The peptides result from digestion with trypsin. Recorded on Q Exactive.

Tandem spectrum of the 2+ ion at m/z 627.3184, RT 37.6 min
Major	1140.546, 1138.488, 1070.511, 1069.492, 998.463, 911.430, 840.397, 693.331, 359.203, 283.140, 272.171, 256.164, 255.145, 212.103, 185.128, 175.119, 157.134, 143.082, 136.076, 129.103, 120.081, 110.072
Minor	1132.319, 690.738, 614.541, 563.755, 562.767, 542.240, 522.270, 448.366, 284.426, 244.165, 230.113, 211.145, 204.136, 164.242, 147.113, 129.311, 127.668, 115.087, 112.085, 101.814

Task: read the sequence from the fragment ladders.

From precursor m/z 627.3184 and charge 2+, the neutral mass comes to 1252.622 Da.

y ladder, starting at 19.018 for water plus a proton, read from the C-terminus:
y1 175.119: +156.101 = R
y2 272.171: +97.052 = P
y3 359.203: +87.032 = S
y4 522.270: +163.067 = Y
y6 693.331: +171.061 = a gap that could be G + N
y7 840.397: +147.066 = F
y8 911.430: +71.033 = A
y9 998.463: +87.033 = S
y10 1069.492: +71.029 = A
y11 1140.546: +71.054 = A
The last y ion falls 113.08 short of MH+, which corresponds to L/I

b series read N-terminus first; origin at a proton (1.007):
b2 185.128: +184.121 = a gap that could be A + L/I
b3 256.164: +71.036 = A

What the steps support is LAASAF<171.061>YSPR; they leave the rest open. I and L are not distinguished.

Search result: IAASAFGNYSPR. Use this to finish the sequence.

GN weighs 171.064, for the gap of 171.061.
Its calculated mass is 1252.620 Da, and the precursor gives 1252.622.

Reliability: firm, 99%
Annotation:
112.085: R-NH3 immonium
115.087: internal AA-CO
120.081: F immonium
136.076: Y immonium
143.082: internal AA
157.134: a2
175.119: y1
185.128: b2
212.103: internal AAS-H2O
230.113: internal AAS
255.145: y2-NH3
256.164: b3
272.171: y2
359.203: y3
522.270: y4
693.331: y6
840.397: y7
911.430: y8
998.463: y9
1069.492: y10
1140.546: y11